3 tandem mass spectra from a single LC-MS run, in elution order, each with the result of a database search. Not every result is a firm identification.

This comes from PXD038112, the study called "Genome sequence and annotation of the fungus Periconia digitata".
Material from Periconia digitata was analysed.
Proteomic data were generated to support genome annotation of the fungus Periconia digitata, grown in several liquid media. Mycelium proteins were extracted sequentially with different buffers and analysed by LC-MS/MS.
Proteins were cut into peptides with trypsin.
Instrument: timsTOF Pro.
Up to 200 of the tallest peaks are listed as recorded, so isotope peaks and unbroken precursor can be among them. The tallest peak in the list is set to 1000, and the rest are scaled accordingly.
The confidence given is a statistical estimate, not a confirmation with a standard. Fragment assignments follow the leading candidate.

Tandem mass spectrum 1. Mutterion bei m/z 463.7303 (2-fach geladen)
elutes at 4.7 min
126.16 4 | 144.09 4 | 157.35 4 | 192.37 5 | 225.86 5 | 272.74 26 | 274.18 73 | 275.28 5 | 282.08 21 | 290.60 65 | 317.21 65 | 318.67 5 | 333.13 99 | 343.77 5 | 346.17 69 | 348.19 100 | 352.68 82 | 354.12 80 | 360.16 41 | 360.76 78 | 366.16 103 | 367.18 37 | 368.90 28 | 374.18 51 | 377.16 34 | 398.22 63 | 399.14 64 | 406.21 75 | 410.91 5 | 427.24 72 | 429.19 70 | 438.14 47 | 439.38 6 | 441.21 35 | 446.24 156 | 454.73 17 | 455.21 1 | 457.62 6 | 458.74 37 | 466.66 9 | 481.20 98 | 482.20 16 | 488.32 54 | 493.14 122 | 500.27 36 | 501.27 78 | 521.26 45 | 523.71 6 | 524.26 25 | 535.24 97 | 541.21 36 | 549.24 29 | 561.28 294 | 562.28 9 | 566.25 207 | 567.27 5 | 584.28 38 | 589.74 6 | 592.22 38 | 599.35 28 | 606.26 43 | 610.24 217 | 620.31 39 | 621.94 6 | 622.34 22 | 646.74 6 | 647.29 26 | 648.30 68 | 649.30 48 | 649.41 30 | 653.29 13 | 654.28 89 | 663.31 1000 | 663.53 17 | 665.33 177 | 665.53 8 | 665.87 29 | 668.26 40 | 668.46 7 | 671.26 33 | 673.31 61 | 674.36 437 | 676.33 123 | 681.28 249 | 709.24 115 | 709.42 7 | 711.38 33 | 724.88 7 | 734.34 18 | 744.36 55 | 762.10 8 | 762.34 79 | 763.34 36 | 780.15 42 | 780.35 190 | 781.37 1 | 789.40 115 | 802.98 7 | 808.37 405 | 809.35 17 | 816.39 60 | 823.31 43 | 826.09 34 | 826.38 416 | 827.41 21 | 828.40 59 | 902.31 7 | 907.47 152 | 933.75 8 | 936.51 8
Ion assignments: 406.21 y7++; 429.19 int. IDEA; 454.73 prec-H2O++; 481.20 b4+; 561.28 y5+; 562.28 y5+ isotope; 592.22 b5-H2O+; 610.24 b5+; 653.29 a6+; 674.36 y6+; 681.28 b6+; 762.34 b7-H2O+; 763.34 b7-H2O+ isotope; 780.35 b7+
Call: DHIDEAVK
Est. probability: 95%
Precursor error: -4.8 ppm | Protein: Asl1-like glycosyl hydrolase catalytic domain-containing protein (PDIGIT_LOCUS8105, A0A9W4XNK7) | Organism: Periconia digitata | Observed mass: 925.446 Da | Stretches of unproven order: none

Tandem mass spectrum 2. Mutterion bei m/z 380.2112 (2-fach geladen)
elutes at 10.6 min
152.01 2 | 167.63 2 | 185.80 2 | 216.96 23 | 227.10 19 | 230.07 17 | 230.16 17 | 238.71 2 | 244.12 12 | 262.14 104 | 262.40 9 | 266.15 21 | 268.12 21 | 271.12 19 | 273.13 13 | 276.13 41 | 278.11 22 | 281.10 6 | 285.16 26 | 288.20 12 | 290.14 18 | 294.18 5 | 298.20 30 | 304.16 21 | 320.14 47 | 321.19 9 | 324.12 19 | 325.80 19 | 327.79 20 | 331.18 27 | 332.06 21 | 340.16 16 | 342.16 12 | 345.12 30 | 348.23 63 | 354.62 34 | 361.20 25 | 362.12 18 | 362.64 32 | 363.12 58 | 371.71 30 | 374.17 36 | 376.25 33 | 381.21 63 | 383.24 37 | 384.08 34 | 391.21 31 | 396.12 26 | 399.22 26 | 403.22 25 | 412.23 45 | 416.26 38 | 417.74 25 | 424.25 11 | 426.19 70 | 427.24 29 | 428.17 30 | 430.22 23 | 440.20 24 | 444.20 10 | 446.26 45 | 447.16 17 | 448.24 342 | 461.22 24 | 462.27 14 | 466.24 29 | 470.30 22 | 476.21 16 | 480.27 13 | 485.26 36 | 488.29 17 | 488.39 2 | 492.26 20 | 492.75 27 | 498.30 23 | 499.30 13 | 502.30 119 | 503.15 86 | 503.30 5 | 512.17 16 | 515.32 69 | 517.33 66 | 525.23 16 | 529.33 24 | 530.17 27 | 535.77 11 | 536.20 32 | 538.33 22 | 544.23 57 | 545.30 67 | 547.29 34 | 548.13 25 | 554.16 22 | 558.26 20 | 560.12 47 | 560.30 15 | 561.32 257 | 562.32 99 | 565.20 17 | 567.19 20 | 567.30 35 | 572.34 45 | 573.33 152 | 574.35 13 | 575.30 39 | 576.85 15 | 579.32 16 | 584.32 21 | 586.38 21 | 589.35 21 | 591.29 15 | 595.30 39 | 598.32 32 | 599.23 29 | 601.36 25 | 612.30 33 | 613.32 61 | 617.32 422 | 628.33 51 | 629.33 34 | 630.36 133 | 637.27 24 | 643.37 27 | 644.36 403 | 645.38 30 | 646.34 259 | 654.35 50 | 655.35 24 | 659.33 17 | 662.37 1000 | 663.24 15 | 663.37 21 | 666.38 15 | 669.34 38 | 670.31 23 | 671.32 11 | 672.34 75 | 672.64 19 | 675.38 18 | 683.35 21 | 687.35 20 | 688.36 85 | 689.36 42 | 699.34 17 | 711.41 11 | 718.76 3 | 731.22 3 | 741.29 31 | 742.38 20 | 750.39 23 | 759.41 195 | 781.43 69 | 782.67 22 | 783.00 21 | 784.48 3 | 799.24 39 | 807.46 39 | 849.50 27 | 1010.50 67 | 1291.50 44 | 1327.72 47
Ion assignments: 244.12 y2-H2O+; 262.14 y2+; 294.18 b3-H2O+; 361.20 y3+; 399.22 b4+; 430.22 y4-H2O+; 448.24 y4+; 480.27 b5-H2O+; 498.30 b5+; 499.30 b5+ isotope; 561.32 y5+; 562.32 y5+ isotope; 595.30 b6-H2O+; 613.32 b6+; 644.36 y6-H2O+; 662.37 y6+; 663.37 y6+ isotope; 759.41 prec+
Call: PTISVDK
Est. probability: 90%
Precursor error: -12.6 ppm | Protein: Phenylalanine--tRNA ligase beta subunit (PDIGIT_LOCUS6074, A0A9W4UC95) | Organism: Periconia digitata | Observed mass: 758.408 Da | Stretches of unproven order: none

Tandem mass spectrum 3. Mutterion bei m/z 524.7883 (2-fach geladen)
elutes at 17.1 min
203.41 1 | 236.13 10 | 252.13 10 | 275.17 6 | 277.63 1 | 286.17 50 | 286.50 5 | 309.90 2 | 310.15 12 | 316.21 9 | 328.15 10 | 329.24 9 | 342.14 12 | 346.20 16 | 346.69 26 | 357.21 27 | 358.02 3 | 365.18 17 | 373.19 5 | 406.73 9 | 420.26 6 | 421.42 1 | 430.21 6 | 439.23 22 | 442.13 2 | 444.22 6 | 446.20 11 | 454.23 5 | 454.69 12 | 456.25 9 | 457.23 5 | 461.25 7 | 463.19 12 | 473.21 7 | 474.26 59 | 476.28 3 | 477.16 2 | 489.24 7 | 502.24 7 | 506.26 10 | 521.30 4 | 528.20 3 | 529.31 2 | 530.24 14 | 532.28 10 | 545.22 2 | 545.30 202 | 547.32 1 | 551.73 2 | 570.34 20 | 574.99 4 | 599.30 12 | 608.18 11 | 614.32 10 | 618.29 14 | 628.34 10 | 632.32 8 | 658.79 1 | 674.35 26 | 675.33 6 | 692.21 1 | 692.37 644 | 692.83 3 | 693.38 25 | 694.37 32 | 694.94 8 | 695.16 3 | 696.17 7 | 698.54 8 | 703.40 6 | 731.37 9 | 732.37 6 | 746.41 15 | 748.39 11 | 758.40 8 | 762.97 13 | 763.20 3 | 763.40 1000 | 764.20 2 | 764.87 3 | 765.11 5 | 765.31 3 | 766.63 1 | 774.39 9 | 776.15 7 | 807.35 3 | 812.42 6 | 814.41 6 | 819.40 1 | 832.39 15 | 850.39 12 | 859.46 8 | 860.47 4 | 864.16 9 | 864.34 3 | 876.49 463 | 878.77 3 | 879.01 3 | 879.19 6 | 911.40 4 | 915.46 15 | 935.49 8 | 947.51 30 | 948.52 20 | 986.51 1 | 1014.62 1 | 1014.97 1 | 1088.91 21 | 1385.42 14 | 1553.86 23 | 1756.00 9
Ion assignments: -
Call: unknown
Observed mass: 1047.562 Da